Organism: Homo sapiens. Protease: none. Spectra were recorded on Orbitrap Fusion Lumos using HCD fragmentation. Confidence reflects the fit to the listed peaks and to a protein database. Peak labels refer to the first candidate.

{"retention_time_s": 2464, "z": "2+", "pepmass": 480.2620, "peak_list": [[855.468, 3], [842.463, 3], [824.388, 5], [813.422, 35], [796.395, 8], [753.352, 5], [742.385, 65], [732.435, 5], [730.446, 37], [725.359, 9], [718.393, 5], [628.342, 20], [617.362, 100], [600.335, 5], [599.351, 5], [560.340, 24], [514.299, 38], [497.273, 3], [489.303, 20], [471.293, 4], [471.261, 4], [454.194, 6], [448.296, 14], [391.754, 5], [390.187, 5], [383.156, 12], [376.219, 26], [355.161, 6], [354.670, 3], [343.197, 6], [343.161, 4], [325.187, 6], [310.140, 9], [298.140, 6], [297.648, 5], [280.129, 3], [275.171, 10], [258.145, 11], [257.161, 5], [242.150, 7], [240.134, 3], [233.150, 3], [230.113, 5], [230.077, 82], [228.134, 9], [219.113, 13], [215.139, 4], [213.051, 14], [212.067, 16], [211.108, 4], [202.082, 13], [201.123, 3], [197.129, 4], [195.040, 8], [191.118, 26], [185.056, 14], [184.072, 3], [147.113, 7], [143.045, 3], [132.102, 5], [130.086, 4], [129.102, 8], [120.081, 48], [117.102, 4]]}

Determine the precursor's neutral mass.
Evaluating 2 × (m/z − 1.00728) gives 958.509 Da.

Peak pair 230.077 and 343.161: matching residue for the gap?
Gap: 113.084 | Match: leucine or isoleucine (L/I) | Residue mass: 113.084

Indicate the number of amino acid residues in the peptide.
Its length is 9 residues.

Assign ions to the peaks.
147.113 → y1
275.171 → y2
376.219 → y3
489.303 → y4
560.340 → y5
617.362 → y6
730.446 → y7
230.077 → b2
343.161 → b3
129.102 → y1-H2O
130.086 → y1-NH3
257.161 → y2-H2O
258.145 → y2-NH3
471.293 → y4-H2O
599.351 → y6-H2O
600.335 → y6-NH3
212.067 → b2-H2O
213.051 → b2-NH3
383.156 → b4-NH3
454.194 → b5-NH3
202.082 → a2
471.261 → parent-H2O²⁺
197.129 → LT-H2O internal
215.139 → LT internal
228.134 → NL internal
230.113 → TQ internal
242.150 → LGA internal
325.187 → LTQ-H2O internal
343.197 → LTQ internal

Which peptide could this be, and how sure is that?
{"DNLGALTQK": "99%"}

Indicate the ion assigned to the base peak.
m/z 617.362 is assigned as y6, that is, the last 6 residues (GALTQK), charge 1+.

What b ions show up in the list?
b2 and b3.

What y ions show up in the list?
y1, y2, y3, y4, y5, y6 and y7.